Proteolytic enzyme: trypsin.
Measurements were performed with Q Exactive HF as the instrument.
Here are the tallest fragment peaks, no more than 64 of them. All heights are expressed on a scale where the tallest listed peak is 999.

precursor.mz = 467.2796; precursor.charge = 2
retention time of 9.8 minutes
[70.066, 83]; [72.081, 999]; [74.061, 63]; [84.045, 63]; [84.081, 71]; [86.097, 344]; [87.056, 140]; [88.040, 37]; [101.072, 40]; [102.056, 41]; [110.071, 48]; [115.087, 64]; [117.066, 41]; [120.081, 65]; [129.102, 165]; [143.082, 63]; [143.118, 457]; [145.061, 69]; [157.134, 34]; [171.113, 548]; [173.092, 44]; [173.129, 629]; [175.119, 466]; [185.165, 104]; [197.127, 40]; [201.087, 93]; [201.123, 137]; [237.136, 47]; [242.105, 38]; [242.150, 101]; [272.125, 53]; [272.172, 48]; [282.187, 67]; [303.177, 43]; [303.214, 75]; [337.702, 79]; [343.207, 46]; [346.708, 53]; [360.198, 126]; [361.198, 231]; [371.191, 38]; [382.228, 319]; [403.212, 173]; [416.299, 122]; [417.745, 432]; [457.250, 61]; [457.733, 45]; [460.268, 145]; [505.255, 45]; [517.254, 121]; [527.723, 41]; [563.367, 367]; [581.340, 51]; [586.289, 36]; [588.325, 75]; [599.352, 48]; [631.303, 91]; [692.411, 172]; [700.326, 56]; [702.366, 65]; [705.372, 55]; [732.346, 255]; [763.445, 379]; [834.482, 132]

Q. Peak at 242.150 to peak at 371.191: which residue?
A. The spacing of 129.041 matches glutamate (E), whose residue mass is 129.043.

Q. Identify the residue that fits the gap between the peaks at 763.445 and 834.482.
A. The two peaks differ by 71.037; this matches alanine (A), residue mass 71.037.

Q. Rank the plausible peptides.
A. {"VAAEFIKR": "almost certain"}

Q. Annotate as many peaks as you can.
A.
72.081 imm V
84.045 imm E-H2O
84.081 imm K-NH3
86.097 imm L/I
102.056 imm E
115.087 internal AA-CO
120.081 imm F
143.082 internal AA
143.118 a(2)
171.113 b(2)
173.092 internal AE-CO
175.119 y(1)
201.087 internal AE
242.150 b(3)
272.125 internal AAE
282.187 y(4)++
303.214 y(2)
337.702 y(5)-H2O++
346.708 y(5)++
371.191 b(4)
382.228 y(6)++
416.299 y(3)
417.745 y(7)++
563.367 y(4)
692.411 y(5)
763.445 y(6)
834.482 y(7)

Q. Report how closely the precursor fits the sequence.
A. The error is +0.3 ppm, given a calculated m/z of 467.2795.

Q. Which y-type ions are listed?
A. y1, y2, y3, y4, y5, y6 and y7.

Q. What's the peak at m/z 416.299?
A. The peak at m/z 416.299 is y(3): the last 3 residues (IKR), charge 1+.

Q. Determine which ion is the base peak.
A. The ion at m/z 72.081 is imm V, corresponding to the immonium ion of valine.